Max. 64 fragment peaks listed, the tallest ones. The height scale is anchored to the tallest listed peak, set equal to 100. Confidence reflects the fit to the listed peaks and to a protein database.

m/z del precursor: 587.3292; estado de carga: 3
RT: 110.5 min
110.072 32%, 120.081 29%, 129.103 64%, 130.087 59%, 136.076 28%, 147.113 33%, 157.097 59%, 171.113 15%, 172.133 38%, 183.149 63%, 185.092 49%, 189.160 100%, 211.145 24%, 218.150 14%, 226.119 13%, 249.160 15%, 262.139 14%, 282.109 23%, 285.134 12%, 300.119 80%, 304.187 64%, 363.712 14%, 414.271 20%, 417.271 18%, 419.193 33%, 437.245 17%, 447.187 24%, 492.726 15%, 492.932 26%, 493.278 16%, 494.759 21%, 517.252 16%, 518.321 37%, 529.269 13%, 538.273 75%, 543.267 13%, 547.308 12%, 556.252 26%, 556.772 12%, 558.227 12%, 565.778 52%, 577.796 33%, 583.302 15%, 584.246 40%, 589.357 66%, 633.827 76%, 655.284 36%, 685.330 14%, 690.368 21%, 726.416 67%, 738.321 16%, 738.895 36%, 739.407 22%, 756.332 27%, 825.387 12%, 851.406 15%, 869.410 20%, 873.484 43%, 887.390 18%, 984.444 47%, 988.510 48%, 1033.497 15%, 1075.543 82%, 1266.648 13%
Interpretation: LGLPITSGNVDHAAPVAK
Posterior probability: 90%
Close rivals: none found
Precursor error: +1.7 ppm | Backbone bonds with an ion: 8 of 17 | Source protein: Bromodomain adjacent to zinc finger domain protein 1A (BAZ1A, A0A8V0XR86) | Residues whose order the peaks leave open: L1-G2, S7-A14, P15-V16
Fragment matches:
110.072: immonium H
129.103: y1-H2O
130.087: y1-NH3
147.113: y1
171.113: b2
218.150: y2
414.271: y4
492.932: y15^3
583.302: y12^2
633.827: y13^2
690.368: y14^2
738.895: y15^2
1266.648: y13

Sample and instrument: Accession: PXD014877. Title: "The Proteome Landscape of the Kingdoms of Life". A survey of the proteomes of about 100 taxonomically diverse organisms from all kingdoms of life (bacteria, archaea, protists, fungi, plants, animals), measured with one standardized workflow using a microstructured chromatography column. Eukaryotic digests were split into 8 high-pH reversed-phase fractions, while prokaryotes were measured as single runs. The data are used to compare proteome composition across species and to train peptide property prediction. Sample conditions: organism: Gallus gallus; fraction: high-pH fraction 7. The protease used was trypsin. Precursors were fragmented using HCD; instrument: Q Exactive.